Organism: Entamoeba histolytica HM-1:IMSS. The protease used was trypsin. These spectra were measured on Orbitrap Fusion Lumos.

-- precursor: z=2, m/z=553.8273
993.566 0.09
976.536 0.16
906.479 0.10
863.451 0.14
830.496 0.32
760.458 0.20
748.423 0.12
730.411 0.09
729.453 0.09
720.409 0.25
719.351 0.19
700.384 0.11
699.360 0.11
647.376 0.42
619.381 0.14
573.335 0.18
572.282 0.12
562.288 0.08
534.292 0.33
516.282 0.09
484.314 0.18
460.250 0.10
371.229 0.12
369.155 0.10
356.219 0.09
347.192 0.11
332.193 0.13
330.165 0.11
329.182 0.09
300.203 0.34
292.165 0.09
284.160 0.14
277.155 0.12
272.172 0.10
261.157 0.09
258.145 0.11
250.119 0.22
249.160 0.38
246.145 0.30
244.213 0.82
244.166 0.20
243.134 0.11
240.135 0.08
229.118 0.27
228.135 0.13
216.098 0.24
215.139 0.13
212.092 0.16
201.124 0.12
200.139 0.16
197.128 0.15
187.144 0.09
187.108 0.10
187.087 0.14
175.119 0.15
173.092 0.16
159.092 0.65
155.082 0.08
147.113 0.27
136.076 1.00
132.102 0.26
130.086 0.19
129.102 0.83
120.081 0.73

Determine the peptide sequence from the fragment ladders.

A precursor at m/z 553.8273 with charge 2+ means a neutral mass of 1105.640 Da.

Beginning at water plus a proton (19.018), read the y ions from the C-terminus:
y1 132.102: +113.084 = L/I
y2 246.145: +114.043 = N
y3 347.192: +101.047 = T
y(n) 830.496: +483.304 = a gap, left open
y(n) 993.566: +163.070 = Y
The gap from the last y ion to the whole peptide (MH+) is 113.08, which corresponds to L/I

b ladder (N-terminus first), start = proton (1.007):
b2 277.155: +276.148 = perhaps L/I + Y (order unknown)
b4 534.292: +257.137 = perhaps E + K, or R + T (order unknown)
b5 647.376: +113.084 = L/I
b6 760.458: +113.082 = L/I
The gap from the last b ion to the whole peptide (MH+, less water) is 328.18, which corresponds to a gap, left open

Combined: LY{257.137}LLTNL. These steps give only the mass of each gap. Read L as L or I.

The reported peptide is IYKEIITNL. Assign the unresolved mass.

The gap of 257.137 is KE, calculated 257.138.
Peptide mass: 1105.638 Da (calculated).

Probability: 99%
Annotation: y_1 = 132.102; y_2 = 246.145; y_3 = 347.192; y_7 = 830.496; y_8 = 993.566; b_2 = 277.155; b_4 = 534.292; b_5 = 647.376; b_6 = 760.458; y_2-H2O = 228.135; y_2-NH3 = 229.118; y_3-H2O = 329.182; y_3-NH3 = 330.165; y_8-NH3 = 976.536; b_4-H2O = 516.282; a_2 = 249.160; a_5 = 619.381; EII internal = 356.219; KEI internal = 371.229; KEII internal = 484.314; imm Y = 136.076